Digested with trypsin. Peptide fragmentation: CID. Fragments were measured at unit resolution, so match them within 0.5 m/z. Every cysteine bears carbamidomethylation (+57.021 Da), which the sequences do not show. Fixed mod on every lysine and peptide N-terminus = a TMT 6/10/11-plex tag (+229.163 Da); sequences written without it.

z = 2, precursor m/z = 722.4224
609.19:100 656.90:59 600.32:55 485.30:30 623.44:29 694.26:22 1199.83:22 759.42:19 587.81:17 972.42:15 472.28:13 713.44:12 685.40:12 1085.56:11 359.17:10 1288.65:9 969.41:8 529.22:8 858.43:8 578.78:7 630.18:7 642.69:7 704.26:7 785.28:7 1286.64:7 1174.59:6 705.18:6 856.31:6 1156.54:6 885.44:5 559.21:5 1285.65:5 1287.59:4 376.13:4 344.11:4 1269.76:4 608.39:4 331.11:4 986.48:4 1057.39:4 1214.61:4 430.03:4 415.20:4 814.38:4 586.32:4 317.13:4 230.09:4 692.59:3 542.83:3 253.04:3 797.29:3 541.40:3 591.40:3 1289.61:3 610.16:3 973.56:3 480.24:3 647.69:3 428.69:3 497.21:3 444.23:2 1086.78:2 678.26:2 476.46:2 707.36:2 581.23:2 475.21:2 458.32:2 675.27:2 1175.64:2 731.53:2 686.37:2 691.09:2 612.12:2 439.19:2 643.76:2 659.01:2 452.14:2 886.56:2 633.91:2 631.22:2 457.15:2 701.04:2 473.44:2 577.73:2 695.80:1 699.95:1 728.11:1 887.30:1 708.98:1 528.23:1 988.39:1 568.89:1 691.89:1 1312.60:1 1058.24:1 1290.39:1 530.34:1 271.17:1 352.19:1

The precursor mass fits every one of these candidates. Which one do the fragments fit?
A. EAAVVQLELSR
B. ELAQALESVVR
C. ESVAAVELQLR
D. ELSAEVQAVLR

D fits best. For the b and y ions, the match counts are 7 for A, 7 for B, 7 for C and 18 for D.

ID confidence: 99%
Matched peaks: b5 759.42, y9 972.42, b2 472.28, parent-H2O++ 713.44, y6 685.40, y10 1085.56, b1 359.17, b7-NH3 969.41, b6 858.43, b9 1156.54, y8 885.44, b3 559.21, b10 1269.76, a1 331.11, b7 986.48, y7 814.38, y5 586.32, b3-H2O 541.40, y9 isotope 973.56, a2 444.23, y4 458.32, y6 isotope 686.37, y8 isotope 886.56, b2 isotope 473.44